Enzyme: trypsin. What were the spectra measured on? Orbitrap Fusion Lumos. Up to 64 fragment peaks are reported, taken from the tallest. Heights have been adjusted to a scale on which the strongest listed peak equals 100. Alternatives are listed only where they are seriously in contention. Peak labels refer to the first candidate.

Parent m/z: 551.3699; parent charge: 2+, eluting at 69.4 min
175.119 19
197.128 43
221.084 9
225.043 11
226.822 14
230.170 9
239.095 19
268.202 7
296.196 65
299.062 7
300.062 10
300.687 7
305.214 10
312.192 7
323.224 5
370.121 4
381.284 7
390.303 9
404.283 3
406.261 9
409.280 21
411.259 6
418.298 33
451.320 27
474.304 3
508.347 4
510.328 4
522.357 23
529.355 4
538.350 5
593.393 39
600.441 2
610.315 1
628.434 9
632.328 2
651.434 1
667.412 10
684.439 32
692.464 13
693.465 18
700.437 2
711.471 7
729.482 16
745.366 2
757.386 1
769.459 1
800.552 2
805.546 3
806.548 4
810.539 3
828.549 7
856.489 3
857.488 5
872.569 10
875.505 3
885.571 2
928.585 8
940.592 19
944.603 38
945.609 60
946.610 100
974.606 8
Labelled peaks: y1 at 175.119, y4 at 474.304, y6 at 684.439, b1 at 418.298, b3 at 628.434, b4 at 729.482, b5 at 828.549, y6-NH3 at 667.412, b4-H2O at 711.471, b5-H2O at 810.539, a1 at 390.303, a3 at 600.441, a5 at 800.552, cleaved tag at 305.214
Proposed peptide: [TMTpro]-LPITVVR [95%]
Elemental formula: C45[13C]7H93N11[15N]2O12
Calculated mass: 1100.7242 Da
Precursor error: +0.9 ppm
Bond coverage: 5 of 6
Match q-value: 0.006